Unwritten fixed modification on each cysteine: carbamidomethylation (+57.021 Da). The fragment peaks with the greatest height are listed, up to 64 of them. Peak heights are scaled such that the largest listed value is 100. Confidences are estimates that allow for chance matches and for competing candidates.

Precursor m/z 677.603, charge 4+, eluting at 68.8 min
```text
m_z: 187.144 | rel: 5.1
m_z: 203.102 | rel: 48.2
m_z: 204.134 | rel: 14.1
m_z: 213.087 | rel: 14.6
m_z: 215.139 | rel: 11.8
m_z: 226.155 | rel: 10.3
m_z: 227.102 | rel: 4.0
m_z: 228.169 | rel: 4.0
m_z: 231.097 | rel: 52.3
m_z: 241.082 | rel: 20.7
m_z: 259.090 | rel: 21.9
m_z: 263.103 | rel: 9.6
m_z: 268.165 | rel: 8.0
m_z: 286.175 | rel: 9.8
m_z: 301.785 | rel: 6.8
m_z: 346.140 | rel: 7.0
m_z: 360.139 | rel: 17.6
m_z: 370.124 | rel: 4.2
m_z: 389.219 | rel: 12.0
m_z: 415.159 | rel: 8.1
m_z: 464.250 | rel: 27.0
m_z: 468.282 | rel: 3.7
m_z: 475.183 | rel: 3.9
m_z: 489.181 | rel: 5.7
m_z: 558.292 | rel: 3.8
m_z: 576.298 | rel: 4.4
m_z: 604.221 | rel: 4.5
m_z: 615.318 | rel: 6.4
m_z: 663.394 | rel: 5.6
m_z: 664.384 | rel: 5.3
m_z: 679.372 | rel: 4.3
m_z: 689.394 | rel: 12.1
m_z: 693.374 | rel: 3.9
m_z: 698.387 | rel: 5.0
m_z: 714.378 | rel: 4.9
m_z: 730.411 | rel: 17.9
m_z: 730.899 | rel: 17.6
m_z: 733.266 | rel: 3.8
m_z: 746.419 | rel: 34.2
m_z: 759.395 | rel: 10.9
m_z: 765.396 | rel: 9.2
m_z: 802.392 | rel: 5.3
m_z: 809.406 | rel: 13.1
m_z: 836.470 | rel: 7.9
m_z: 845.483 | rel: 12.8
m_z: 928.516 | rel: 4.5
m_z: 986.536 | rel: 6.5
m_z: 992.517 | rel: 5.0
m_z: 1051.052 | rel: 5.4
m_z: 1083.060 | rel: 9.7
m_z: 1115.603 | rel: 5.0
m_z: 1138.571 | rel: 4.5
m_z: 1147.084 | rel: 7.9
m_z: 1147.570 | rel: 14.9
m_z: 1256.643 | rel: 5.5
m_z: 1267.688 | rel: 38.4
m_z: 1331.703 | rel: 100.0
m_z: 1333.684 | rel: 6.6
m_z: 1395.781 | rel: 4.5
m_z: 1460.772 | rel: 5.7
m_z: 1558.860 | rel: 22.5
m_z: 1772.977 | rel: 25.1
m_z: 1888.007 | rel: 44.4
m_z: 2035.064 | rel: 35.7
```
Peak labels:
204.134,y2
464.250,y4
689.394,y6
746.419,y7
845.483,y8
992.517,y9
1331.703,y12
730.411,y13²⁺
1558.860,y14
836.470,y15²⁺
1772.977,y16
1888.007,y17
2035.064,y18
1147.084,y20²⁺
286.175,b3
928.516,y9-CH4SO
1138.571,y20-NH3²⁺
268.165,b3-H2O
187.144,int(LT-CO)
203.102,int(TE-CO)
213.087,int(TE-H2O)
215.139,int(LT)
226.155,int(KP)
227.102,int(PE)
228.169,int(VK)
231.097,int(TE)
241.082,int(EE-H2O)
259.090,int(EE)
263.103,int(FD)
360.139,int(TEE)
389.219,int(KPY)
468.282,int(KPEL)
489.181,int(TEEE)
Best hit: ALTEEEFDTLVKPELM(ox)VGPKPYKG (prob. 99%)
Mods: oxidation on M16; Formula: C123H195N27O39S; Bond coverage: 15 of 23; Residues whose order the peaks leave open: A1-T3, P13-L15, P19-K20, P21-Y22, K23-G24

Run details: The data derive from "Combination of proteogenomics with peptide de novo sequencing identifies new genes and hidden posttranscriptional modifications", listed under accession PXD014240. Material from Sordaria macrospora was analysed. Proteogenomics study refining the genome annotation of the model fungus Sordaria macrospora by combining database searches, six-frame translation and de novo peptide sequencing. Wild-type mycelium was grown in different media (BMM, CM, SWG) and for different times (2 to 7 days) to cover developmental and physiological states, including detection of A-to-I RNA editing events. Experimental condition: strain: R19027 (wild type); genotype: wild type; genome: PRJNA391581; material: mycelium; time: 7 days; medium: BMM liquid medium; method: trypsin digestion, pH 8. Proteolytic enzyme: trypsin.